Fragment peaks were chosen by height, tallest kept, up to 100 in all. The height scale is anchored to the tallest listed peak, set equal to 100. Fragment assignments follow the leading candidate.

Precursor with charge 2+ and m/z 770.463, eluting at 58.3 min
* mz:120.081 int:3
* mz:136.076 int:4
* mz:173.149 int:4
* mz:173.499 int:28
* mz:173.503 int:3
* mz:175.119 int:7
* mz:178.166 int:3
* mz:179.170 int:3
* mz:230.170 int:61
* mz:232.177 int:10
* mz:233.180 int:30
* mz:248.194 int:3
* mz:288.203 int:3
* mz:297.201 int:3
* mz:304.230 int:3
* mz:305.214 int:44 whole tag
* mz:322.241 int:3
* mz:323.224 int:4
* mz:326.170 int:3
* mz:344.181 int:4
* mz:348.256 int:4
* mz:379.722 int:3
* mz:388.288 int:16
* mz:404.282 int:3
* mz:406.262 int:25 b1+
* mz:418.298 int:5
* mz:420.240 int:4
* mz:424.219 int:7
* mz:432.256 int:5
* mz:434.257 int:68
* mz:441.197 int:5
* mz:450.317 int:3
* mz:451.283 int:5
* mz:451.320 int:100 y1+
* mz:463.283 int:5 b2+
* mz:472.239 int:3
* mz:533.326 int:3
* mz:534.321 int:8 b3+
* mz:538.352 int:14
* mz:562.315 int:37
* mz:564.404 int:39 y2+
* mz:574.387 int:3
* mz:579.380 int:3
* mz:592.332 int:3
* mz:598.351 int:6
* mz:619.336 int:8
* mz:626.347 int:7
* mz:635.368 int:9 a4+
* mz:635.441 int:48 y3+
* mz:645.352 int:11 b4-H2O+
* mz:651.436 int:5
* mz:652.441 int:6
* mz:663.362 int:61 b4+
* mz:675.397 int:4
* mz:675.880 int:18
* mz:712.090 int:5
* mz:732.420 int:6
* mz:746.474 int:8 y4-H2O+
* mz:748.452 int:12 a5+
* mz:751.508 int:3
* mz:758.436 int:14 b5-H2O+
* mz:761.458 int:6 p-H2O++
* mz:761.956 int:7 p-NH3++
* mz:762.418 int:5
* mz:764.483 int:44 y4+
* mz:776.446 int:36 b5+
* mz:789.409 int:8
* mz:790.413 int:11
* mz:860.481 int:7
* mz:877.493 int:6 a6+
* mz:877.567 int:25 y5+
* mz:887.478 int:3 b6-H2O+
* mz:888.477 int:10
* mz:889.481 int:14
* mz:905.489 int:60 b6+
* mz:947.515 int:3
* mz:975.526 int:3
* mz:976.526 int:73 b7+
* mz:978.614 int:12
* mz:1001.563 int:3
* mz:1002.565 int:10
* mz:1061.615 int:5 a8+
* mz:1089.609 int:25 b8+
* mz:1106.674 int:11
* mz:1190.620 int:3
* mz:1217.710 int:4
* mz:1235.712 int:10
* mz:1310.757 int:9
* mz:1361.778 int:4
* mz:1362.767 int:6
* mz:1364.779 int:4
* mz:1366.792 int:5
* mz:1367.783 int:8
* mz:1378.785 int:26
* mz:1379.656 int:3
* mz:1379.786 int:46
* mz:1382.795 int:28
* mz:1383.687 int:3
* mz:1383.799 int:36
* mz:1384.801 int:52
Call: (+304.21)-TGAELEALK(+304.21)
Posterior probability: 0.99
Modified residues: a TMTpro tag on the N-terminus and a TMTpro tag on K9
Chemical formula: C56[13C]14H120N12[15N]4O21
Bonds covered: 8 of 8
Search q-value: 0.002
Observed mass: 1538.911 Da
Order taken from the database: none

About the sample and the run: The sample material stems from Rattus norvegicus. Experimental condition: material: whole brain. Enzymatic digestion was performed using trypsin. The mass spectrometer used was Orbitrap Fusion, with HCD as the fragmentation method.